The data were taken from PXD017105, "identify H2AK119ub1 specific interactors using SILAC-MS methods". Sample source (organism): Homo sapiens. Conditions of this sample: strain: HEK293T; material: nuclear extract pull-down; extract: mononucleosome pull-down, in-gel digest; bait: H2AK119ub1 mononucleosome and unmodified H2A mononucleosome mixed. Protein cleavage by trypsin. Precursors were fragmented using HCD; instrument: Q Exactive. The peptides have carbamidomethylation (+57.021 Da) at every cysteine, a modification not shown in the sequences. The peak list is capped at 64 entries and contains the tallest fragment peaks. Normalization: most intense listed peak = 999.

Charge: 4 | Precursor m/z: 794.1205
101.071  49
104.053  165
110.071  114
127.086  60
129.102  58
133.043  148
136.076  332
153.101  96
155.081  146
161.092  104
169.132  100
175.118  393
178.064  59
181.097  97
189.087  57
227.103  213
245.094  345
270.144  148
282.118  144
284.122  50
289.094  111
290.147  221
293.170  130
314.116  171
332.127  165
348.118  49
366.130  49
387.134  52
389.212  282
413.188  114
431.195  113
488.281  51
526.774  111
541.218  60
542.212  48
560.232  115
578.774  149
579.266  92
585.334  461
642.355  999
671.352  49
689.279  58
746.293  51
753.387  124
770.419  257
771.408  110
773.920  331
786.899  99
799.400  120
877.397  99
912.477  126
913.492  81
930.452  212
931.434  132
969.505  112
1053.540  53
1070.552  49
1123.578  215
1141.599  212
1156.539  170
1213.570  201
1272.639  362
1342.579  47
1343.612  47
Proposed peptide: TSVVFHQLGTAMPM(+15.99)SVEEGPECQGPVVDR (0.95)
Molecular formula: C134H213N37O46S3
Theoretical neutral mass: 3172.4628 Da
Mass error: -3.1 ppm
Share of listed intensity explained: 77%
Order not shown by the fragments: T1-S2, V3-H6, P13-E17, P20-E21
Ions assigned:
* 175.118 = y1
* 290.147 = y2
* 389.212 = y3
* 488.281 = y4
* 585.334 = y5
* 293.170 = y5++
* 642.355 = y6
* 770.419 = y7
* 930.452 = y8
* 1156.539 = y10
* 578.774 = y10++
* 1213.570 = y11
* 1342.579 = y12
* 189.087 = b2
* 671.352 = b6
* 799.400 = b7
* 912.477 = b8
* 969.505 = b9
* 1070.552 = b10
* 1141.599 = b11
* 1272.639 = b12
* 1343.612 = b25++
* 753.387 = y7-NH3
* 270.144 = b3-H2O
* 1053.540 = b10-NH3
* 526.774 = b10-H2O++
* 1123.578 = b11-H2O
* 161.092 = a2
* 771.408 = a7
* 127.086 = int. GP-CO
* 155.081 = int. GP
* 227.103 = int. PE
* 245.094 = int. PM(+15.99)
* 284.122 = int. EGP
* 289.094 = int. CQ
* 314.116 = int. PM(+15.99)S-H2O
* 332.127 = int. PM(+15.99)S
* 387.134 = int. PEC
* 431.195 = int. PM(+15.99)SV
* 689.279 = int. PM(+15.99)SVEE
* 101.071 = imm(Q)
* 104.053 = imm(M)
* 110.071 = imm(H)
* 133.043 = imm(C(cam))